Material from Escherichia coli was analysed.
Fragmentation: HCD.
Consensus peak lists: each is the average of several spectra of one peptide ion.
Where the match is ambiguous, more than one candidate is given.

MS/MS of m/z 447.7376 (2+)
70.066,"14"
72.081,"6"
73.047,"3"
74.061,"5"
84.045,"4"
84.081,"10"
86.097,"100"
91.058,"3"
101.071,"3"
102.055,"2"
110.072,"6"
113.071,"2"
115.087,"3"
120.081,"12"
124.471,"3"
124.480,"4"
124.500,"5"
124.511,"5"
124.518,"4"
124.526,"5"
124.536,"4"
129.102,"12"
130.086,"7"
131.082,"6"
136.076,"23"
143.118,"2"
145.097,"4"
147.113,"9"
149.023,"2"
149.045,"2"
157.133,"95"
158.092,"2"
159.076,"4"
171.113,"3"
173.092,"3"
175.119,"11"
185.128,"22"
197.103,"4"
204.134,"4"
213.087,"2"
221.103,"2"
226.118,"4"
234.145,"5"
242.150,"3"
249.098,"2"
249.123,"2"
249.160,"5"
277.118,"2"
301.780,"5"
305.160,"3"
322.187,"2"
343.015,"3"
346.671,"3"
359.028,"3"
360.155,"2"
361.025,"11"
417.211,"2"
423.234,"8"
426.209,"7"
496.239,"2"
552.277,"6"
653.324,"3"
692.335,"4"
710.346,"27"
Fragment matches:
ion	m/z
y(1) +R	175.119
y(2) +F	322.187
y(3) +T	423.234
y(4) +E	552.277
y(5) +T	653.324
y(6) +G	710.346
b(2) +AL	185.128
b(3) +G	242.150
y(1)-17	158.092
y(2)-17	305.160
y(6)-18	692.335
y(6)-18(2+)	346.671
a(2)	157.133
internal GT-28	131.082
internal LG-28	143.118
internal GT	159.076
internal LG	171.113
internal TF	249.123
immonium T	74.061
immonium E-18	84.045
immonium L/I	86.097
immonium E	102.055
immonium F	120.081
Leading candidate: ALGTETFR - confident, 99%
Mods: none | Calculated mass: 893.4607 Da | Share of listed intensity explained: 62% | Bond coverage: 6 of 7 | Source protein: Ferric enterobactin-binding periplasmic protein FepB (fepB, P0AEL6) | Location: 294-301 | Residues whose order the peaks leave open: A1-L2